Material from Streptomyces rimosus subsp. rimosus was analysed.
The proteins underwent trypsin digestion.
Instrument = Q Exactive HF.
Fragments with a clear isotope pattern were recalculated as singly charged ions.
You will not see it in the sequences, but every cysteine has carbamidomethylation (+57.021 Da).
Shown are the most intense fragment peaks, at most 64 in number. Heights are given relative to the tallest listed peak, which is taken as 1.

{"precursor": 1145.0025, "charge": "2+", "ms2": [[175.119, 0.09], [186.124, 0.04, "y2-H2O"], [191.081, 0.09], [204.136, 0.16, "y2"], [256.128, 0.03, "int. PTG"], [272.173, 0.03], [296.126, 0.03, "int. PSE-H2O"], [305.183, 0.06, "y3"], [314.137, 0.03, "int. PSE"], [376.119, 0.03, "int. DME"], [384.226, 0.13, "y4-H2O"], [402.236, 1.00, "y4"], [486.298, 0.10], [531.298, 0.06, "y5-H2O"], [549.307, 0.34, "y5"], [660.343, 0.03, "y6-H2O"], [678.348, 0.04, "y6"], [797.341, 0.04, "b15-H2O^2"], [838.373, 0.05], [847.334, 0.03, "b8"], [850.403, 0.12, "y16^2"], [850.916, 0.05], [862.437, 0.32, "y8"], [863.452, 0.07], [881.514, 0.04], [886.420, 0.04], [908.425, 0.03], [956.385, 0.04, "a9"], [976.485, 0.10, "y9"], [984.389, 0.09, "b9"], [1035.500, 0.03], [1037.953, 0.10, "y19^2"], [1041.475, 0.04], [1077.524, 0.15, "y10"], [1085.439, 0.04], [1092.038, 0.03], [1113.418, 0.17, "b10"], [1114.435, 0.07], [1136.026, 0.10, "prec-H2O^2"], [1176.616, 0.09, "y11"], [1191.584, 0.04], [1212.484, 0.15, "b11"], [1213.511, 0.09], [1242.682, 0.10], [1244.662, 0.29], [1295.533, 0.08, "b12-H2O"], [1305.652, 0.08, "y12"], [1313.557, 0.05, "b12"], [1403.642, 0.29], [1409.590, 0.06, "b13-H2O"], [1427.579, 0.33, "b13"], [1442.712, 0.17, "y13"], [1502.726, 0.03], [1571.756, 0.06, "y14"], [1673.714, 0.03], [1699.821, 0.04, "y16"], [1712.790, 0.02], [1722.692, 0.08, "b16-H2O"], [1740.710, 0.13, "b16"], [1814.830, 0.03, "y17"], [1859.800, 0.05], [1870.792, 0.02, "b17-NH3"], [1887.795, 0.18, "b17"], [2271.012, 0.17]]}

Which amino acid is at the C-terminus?
The residue is lysine (K).

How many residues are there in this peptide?
21 residues.

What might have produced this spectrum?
{"VDMEDGAEHEVTNPSEFPTGK": 0.99}